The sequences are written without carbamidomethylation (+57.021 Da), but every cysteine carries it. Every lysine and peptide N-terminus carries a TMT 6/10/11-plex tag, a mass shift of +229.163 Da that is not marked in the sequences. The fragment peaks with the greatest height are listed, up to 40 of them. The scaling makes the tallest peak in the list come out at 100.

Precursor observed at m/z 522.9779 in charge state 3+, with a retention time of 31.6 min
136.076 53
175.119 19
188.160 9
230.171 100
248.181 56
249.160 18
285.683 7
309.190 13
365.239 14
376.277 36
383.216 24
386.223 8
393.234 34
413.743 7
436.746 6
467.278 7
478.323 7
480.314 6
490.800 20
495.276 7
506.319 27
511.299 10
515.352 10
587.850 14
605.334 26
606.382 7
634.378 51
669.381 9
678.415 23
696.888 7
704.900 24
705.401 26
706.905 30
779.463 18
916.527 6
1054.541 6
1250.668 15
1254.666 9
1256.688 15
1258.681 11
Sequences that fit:
1) YIQHTYRK - 99%
Mods: only the fixed ones
Molecular formula: C67[13C]8H117N17[15N]2O17
Theoretical neutral mass: 1565.9084 Da
Error: +2.2 ppm
Explained intensity: 53%
Bonds covered: 6 of 7
Source protein: Rho GDP-dissociation inhibitor 1 (Arhgdia, Q99PT1)
Protein positions: 128-135
Organism: Mus musculus
Observed mass: 1565.912 Da
Assigned peaks:
136.076 53 immonium Y
175.119 19 ?
188.160 9 ?
230.171 100 intact tag
248.181 56 ?
249.160 18 ?
285.683 7 ?
309.190 13 ?
365.239 14 a1
376.277 36 y1
383.216 24 ?
386.223 8 b4 2+
393.234 34 b1
413.743 7 ?
436.746 6 b5 2+
467.278 7 y5 2+
478.323 7 a2
480.314 6 ?
490.800 20 ?
495.276 7 ?
506.319 27 b2
511.299 10 ?
515.352 10 y2-NH3
587.850 14 y7 2+
605.334 26 ?
606.382 7 a3
634.378 51 b3
669.381 9 ?
678.415 23 y3-NH3
696.888 7 ?
704.900 24 ?
705.401 26 ?
706.905 30 ?
779.463 18 y4-NH3
916.527 6 y5-NH3
1054.541 6 ?
1250.668 15 ?
1254.666 9 ?
1256.688 15 ?
1258.681 11 ?

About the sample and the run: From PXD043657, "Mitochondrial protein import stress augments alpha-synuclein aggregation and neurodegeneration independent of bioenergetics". Origin (species): Mus musculus. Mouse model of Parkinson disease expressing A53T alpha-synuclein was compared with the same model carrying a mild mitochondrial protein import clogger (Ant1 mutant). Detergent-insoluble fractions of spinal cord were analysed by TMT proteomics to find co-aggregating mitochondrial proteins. Sample details: material: spinal cord, Triton X-100 insoluble fraction; extract: 0.5% Triton X-100 insoluble fraction. The digestion used trypsin. Run on Orbitrap Fusion Lumos.